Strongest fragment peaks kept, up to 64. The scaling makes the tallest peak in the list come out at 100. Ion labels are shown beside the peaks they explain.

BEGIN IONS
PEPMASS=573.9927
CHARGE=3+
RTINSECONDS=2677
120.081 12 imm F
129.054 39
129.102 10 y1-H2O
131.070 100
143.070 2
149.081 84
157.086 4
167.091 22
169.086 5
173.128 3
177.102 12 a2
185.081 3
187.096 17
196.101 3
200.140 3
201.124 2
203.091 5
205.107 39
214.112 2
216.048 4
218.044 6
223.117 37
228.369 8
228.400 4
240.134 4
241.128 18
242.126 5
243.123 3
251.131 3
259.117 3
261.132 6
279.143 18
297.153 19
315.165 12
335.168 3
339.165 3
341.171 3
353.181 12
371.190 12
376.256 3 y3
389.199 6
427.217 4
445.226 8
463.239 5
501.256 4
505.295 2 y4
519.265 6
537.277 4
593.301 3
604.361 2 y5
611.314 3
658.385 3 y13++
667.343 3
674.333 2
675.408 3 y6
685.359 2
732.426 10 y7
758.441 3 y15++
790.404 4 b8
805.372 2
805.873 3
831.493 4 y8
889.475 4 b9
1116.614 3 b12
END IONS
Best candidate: GFSIAKEGVVGAVEKTK
Conf.: fairly confident, 90%
Modifications: none; Chemical formula: C77H130N20O24; Calculated monoisotopic mass: 1718.9567 Da; Precursor error: -0.2 ppm; Intensity explained: 12%; Measured neutral mass: 1718.956 Da

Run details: Species in the dataset: Homo sapiens and Mus musculus. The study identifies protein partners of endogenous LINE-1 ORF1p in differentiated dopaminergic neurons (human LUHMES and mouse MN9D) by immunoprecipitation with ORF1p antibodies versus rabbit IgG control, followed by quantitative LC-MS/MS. Sample details: material: differentiated dopaminergic neurons. The sample was digested using trypsin. Spectra were acquired by HCD fragmentation; the instrument was Orbitrap Exploris 480.